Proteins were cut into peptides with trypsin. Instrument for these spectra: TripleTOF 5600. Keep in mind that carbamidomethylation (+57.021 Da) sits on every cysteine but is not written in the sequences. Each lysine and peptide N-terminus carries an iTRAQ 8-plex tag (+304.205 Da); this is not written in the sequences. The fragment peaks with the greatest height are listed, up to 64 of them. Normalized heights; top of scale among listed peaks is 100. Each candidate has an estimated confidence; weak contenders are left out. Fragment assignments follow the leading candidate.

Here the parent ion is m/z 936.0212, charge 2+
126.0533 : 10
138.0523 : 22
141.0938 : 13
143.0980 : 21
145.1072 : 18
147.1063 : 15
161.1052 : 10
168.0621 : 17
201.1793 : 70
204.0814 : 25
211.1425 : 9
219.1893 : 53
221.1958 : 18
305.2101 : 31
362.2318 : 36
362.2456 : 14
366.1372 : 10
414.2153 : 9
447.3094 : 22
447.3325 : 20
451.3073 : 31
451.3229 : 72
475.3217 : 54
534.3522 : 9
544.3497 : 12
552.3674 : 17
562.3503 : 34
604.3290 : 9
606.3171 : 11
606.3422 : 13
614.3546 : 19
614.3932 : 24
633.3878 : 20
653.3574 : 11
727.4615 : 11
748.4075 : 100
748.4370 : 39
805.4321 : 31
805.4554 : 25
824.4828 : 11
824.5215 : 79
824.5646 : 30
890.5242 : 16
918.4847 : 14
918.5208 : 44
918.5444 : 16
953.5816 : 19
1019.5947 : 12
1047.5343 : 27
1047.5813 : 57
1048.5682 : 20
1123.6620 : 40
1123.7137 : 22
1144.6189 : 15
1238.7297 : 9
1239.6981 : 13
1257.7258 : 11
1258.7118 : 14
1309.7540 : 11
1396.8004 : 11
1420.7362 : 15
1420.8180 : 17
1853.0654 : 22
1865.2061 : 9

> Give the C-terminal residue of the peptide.
Lysine, written K.

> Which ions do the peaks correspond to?
y1 +K = 451.32; y2 +Y = 614.39; y3 +L = 727.46; y4 +P = 824.52; y7 +GIE = 1123.66; y9 +AD = 1309.75; b1 +G = 362.23; b2 +L = 475.32; b3 +S = 562.35; b4 +A = 633.39; b5 +D = 748.41; b6 +G = 805.43; b7 +I = 918.52; b8 +E = 1047.58; b9 +P = 1144.62; b11 +LY = 1420.74; b3-H2O = 544.35; b10-H2O = 1239.70; a3 = 534.35; a7 = 890.52; int PL = 211.14; cleaved tag = 305.21

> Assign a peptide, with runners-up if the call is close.
GLSADGIEPLYK
Chance of being right: 99%

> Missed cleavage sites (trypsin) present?
The peptide contains none.

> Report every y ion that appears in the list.
y1, y2, y3, y4, y7 and y9.

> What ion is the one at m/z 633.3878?
Assignment for m/z 633.3878: b4, i.e. the first 4 residues (GLSA), charge 1+.